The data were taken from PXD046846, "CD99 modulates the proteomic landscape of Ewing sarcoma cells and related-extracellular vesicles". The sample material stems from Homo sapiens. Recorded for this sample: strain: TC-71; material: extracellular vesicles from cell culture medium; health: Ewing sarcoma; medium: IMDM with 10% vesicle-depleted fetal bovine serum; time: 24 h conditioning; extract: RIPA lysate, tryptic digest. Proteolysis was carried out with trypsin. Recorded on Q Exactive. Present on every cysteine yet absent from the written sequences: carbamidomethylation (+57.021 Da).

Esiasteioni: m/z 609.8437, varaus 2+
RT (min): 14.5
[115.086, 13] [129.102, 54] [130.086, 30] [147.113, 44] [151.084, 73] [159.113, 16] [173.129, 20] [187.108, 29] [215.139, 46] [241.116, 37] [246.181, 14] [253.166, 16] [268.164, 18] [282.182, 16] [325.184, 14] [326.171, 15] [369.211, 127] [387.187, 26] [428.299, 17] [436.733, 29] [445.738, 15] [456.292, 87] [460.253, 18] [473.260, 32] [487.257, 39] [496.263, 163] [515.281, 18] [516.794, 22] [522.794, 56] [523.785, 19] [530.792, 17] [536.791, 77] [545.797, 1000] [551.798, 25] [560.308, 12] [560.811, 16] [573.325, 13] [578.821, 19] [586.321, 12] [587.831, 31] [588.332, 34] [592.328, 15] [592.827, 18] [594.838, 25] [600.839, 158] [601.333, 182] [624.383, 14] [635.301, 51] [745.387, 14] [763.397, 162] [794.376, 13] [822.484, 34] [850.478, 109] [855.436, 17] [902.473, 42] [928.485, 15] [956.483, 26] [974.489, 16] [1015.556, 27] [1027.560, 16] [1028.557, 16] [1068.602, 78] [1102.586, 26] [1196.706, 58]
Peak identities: 147.11 (y1), 246.18 (y2), 763.40 (y7), 460.25 (y8++), 516.79 (y9++), 560.31 (y10++), 187.11 (b2), 456.29 (b4), 624.38 (b6), 436.73 (b8++), 487.26 (b9++), 536.79 (b10++), 129.10 (y1-H2O), 130.09 (y1-NH3), 745.39 (y7-H2O), 902.47 (y8-NH3), 1015.56 (y9-NH3), 1102.59 (y10-NH3), 551.80 (y10-NH3++), 282.18 (b3-H2O), 855.44 (b8-NH3), 956.48 (b9-NH3), 159.11 (a2), 428.30 (a4), 600.84 (prec-H2O++), 601.33 (prec-NH3++), 560.81 (y10++ M+1)
Top hit: VSIRPAPETVK plus a sodium ion in place of a proton (+21.982 Da), site not determined, very likely